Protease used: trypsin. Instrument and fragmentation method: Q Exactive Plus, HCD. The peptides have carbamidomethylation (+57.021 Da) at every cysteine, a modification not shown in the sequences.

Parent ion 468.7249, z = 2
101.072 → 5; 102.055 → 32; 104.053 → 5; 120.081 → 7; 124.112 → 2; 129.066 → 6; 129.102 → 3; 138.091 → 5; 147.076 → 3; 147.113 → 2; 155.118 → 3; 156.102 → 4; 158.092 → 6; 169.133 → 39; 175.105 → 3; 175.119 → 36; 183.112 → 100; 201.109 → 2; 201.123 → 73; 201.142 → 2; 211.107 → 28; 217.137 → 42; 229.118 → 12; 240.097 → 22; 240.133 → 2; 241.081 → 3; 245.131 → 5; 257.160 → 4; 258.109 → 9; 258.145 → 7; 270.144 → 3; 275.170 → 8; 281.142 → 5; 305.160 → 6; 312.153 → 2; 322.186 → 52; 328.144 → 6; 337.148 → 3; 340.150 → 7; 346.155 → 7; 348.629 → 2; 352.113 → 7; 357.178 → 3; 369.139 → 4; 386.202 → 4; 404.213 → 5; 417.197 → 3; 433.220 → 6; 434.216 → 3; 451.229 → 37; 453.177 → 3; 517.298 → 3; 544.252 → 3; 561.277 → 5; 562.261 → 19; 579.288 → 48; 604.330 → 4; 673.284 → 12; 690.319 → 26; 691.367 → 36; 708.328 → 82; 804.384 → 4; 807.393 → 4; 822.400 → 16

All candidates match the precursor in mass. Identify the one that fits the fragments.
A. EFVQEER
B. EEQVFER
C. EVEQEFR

C fits best. b and y ion matches: 2 for A, 3 for B and 7 for C.

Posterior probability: 99%
Ion assignments: 101.07 [imm Q], 102.06 [a(1)], 120.08 [imm F], 158.09 [y(1)-17], 175.12 [y(1)], 201.12 [a(2)], 211.11 [b(2)-18], 229.12 [b(2)], 240.10 [EQ-18 internal], 258.11 [EQ internal], 281.14 [y(4)-18(2+)], 305.16 [y(2)-17], 322.19 [y(2)], 340.15 [b(3)-18], 346.16 [y(5)-17(2+)], 357.18 [VEQ internal], 433.22 [y(3)-18], 451.23 [y(3)], 561.28 [y(4)-18], 562.26 [y(4)-17], 579.29 [y(4)], 690.32 [y(5)-18], 708.33 [y(5)], 807.39 [y(6)]
Probable second peptide in the scan: IMSSIEQK, charge 2, m/z 468.25; its peaks: 147.11 [y(1)], 245.13 [b(2)], 275.17 [y(2)], 404.21 [y(3)], 517.30 [y(4)], 604.33 [y(5)], 822.40 [y(7)]